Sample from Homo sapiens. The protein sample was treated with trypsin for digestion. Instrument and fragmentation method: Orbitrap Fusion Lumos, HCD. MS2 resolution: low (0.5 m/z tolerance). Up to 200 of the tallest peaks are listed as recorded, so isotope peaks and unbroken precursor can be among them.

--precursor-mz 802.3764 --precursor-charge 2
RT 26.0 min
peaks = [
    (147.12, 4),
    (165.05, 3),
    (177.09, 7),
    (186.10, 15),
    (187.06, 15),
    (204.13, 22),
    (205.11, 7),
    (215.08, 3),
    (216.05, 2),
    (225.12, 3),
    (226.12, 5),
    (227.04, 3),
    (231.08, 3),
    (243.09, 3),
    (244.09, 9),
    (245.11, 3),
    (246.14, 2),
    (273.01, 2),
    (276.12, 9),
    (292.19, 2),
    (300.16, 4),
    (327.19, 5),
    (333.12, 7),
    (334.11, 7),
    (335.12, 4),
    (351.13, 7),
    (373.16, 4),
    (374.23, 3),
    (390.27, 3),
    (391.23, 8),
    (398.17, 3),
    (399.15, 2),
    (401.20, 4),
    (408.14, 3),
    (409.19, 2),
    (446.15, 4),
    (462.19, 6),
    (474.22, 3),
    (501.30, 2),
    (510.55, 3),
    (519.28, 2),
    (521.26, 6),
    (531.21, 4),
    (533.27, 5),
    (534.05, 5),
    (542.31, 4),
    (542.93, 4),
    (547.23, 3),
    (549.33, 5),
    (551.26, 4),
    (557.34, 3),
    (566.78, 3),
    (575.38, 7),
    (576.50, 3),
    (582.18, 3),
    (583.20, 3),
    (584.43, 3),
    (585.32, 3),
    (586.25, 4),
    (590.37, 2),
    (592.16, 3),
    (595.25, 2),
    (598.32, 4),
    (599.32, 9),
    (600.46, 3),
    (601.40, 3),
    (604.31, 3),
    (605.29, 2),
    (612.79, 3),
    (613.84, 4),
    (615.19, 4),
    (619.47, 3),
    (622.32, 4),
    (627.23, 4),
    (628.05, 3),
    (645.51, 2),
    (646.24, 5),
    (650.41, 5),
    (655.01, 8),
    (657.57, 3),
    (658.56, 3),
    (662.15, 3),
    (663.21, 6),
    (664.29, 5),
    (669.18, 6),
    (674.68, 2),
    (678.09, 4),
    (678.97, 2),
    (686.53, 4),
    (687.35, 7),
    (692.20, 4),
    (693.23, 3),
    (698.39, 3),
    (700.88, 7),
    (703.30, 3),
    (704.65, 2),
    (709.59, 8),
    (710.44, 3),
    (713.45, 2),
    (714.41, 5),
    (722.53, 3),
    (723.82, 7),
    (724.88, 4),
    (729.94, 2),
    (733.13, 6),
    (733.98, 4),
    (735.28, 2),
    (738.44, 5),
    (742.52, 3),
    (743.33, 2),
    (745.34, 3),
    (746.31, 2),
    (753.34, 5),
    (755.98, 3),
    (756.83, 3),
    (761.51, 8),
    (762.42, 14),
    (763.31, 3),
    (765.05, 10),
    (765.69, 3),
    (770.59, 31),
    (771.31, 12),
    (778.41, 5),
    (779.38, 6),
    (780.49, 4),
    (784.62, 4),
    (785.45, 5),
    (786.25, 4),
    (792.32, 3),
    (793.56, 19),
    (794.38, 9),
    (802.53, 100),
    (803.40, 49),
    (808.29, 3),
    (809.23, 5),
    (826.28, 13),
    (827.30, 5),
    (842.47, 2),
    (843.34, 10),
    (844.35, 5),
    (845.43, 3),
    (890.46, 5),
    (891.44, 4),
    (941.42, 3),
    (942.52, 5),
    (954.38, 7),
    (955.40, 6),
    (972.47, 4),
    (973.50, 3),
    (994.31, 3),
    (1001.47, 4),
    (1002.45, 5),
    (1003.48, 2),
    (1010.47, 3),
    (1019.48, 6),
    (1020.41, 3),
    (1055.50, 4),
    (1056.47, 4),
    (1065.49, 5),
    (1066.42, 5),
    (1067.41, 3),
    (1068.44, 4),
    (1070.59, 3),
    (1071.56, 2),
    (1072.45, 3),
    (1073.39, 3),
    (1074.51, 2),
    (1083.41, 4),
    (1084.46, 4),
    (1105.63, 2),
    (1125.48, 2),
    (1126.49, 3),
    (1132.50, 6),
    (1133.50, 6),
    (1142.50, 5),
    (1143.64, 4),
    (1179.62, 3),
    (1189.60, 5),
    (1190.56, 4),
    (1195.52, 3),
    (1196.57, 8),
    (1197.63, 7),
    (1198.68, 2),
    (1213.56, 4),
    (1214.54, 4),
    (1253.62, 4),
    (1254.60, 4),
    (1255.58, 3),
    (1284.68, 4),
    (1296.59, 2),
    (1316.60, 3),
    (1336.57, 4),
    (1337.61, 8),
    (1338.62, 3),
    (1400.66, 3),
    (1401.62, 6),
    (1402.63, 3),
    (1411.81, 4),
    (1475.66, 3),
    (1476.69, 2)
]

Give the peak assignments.
y2+ = 204.13, y3+ = 351.13, y4+ = 408.14, y7+ = 778.41, y8+ = 941.42, y9+ = 1055.50, y10+ = 1142.50, y11+ = 1213.56, y13+ = 1475.66, b2+ = 244.09, b3+ = 391.23, b4+ = 462.19, b6+ = 663.21, b7+ = 826.28, b8+ = 954.38, b9+ = 1083.41, b10+ = 1196.57, b11+ = 1253.62, b12+ = 1400.66, b13++ = 765.05, y2-H2O+ = 186.10, y3-H2O+ = 333.12, y3-NH3+ = 334.11, y9-H2O++ = 519.28, y10-NH3+ = 1125.48, b2-H2O+ = 226.12, b3-H2O+ = 373.16, b5-H2O+ = 531.21, b6-NH3+ = 646.24, b7-H2O+ = 808.29, b9-H2O+ = 1065.49, b9-NH3+ = 1066.42, prec-H2O++ = 793.56, b7+ iso1 = 827.30, b9-NH3+ iso1 = 1067.41, y10+ iso1 = 1143.64, b10+ iso1 = 1197.63, y11+ iso1 = 1214.54, y13+ iso1 = 1476.69

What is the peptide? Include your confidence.
#1 KDM[Oxidation]ASNYKELGFQG | 0.99

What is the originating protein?
Myoglobin (MB, P02144), residues 141 to 154.